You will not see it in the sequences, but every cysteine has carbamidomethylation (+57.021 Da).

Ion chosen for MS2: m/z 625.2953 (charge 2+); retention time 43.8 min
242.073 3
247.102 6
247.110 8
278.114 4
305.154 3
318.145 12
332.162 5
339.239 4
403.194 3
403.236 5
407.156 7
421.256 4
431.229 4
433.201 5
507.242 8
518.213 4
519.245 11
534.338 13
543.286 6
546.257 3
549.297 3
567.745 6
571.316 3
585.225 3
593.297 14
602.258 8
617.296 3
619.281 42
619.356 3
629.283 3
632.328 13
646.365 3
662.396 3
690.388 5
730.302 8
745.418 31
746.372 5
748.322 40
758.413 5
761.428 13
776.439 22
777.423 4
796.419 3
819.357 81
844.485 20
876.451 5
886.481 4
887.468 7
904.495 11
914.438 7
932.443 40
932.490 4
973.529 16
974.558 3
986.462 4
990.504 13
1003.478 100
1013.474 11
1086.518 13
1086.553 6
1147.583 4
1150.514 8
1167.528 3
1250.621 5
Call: VM[Oxidation]ALAEWEER - 0.99
PTMs: oxidation on M2 | Monoisotopic mass: 1248.5809 Da | Mass error: -3.9 ppm | Bond coverage: 7 of 9 | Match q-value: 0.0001 | Precursor neutral mass: 1248.576 Da
Matched peaks: 1003.478 is y8; 819.357 is y6; 619.281 is y4; 932.443 is y7; 748.322 is y5; 593.297 is prec-64^2+; 1086.518 is y9-64; 318.145 is b3; 1150.514 is y9; 247.110 is b2; 602.258 is y4-17; 914.438 is y7-18; 433.201 is y3; 403.236 is a4; 332.162 is int M[Oxidation]AL; 431.229 is b4
Apparently also in the isolation window: NYEVILTQDR [z=2] - 278.114 is b2; 407.156 is b3; 519.245 is y4; 632.328 is y5; 745.418 is y6; 844.485 is y7; 973.529 is y8

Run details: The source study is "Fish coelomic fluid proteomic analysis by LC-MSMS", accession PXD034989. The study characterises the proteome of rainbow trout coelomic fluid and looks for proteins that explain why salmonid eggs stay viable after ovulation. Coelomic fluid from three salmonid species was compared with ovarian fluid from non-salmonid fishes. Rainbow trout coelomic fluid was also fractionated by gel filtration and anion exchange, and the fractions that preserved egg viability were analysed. The peptides result from digestion with trypsin. Recorded on timsTOF Pro.